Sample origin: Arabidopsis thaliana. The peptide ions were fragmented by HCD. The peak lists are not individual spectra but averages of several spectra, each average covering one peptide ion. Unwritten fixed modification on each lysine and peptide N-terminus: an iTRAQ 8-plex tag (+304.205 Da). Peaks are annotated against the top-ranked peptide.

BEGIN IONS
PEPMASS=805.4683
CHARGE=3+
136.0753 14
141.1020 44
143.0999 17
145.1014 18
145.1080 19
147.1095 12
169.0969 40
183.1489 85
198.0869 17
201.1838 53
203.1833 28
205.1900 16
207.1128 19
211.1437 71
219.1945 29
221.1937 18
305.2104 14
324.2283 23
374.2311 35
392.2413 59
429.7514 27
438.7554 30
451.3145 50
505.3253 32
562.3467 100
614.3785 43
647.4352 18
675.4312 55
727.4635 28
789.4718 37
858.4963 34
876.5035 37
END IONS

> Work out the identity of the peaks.
451.3145 = y1 +K; 614.3785 = y2 +Y; 727.4635 = y3 +L; 392.2413 = b1 +S; 505.3253 = b2 +I; 562.3467 = b3 +G; 675.4312 = b4 +I; 789.4718 = b5 +N; 876.5035 = b6 +S; 858.4963 = b6-H2O; 647.4352 = a4; 141.1020 = int AP-CO; 169.0969 = int AP; 183.1489 = int PL-CO; 211.1437 = int PL; 324.2283 = int PLL; 136.0753 = imm(Y); 305.2104 = intact tag

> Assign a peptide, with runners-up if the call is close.
SIGINSFGASAPAPLLYK, probability 99%

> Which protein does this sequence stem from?
Transketolase-1, chloroplastic (TKL-1, Q8RWV0), residues 707 to 724.

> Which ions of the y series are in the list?
y1, y2 and y3.

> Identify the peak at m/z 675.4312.
m/z 675.4312 is due to b4, that is, the first 4 residues (SIGI), charge 1+.

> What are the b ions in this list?
b1, b2, b3, b4, b5 and b6.